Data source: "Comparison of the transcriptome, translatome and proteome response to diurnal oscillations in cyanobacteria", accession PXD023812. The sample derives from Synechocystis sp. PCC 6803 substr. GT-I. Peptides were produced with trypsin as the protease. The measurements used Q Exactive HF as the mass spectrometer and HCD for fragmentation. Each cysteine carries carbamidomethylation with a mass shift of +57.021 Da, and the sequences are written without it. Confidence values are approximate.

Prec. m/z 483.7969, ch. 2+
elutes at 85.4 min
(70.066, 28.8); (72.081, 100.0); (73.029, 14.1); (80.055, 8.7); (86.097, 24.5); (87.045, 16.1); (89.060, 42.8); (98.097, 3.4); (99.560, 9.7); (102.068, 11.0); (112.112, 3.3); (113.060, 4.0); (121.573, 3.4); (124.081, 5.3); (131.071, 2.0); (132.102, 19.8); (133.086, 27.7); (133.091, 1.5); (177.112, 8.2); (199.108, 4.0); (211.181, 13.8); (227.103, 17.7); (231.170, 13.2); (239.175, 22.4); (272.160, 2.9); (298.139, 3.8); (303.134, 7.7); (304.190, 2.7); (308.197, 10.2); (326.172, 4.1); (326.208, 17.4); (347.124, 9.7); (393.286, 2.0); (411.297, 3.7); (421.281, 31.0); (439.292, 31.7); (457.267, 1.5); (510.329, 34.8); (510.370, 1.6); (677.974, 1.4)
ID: (+26)-IVSLAPEVL - 90%
Intensity explained: 68%
Bonds covered: 6 of 8
Observed mass: 965.579 Da
Assignments: V immonium at 72.081, b5 at 510.329, b4 at 439.292, b4-H2O at 421.281, P immonium at 70.066, L/I immonium at 86.097, b2 at 239.175, y1 at 132.102, int(PE) at 227.103, b3 at 326.208, a2 at 211.181, y2 at 231.170, b3-H2O at 308.197, int(PEV) at 326.172, int(PE-CO) at 199.108, int(APE) at 298.139, a4 at 411.297, a1 at 112.112, int(SLA) at 272.160, y4 at 457.267